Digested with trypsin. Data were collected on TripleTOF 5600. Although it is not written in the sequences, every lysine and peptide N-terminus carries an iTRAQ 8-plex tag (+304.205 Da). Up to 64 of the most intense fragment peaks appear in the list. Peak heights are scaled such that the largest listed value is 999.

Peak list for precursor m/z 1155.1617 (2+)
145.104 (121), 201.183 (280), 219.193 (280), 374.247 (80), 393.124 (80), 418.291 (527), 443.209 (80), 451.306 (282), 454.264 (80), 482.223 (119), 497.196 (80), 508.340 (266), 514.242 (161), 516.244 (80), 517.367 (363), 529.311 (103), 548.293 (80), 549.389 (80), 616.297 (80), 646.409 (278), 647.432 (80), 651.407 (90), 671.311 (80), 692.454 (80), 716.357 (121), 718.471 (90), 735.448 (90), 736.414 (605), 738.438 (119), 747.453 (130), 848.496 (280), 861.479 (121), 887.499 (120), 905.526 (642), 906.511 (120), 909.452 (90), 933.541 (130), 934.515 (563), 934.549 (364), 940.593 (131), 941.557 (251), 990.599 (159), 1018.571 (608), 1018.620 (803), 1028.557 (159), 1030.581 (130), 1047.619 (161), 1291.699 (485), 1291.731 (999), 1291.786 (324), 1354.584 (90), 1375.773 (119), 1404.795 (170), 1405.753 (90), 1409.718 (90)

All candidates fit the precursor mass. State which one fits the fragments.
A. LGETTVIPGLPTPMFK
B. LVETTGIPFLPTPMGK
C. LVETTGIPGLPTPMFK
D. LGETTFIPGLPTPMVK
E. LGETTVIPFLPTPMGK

Option: B; peptide: LVETTGIPFLPTPMGK.

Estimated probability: 99%
Assignments: 418.291: b1 | 508.340: y2 | 517.367: b2 | 646.409: b3 | 747.453: b4 | 848.496: b5 | 887.499: b6-H2O | 905.526: b6 | 934.549: y6 | 1018.620: b7 | 1030.581: y7-NH3 | 1047.619: y7 | 1291.731: y9 | 1404.795: y10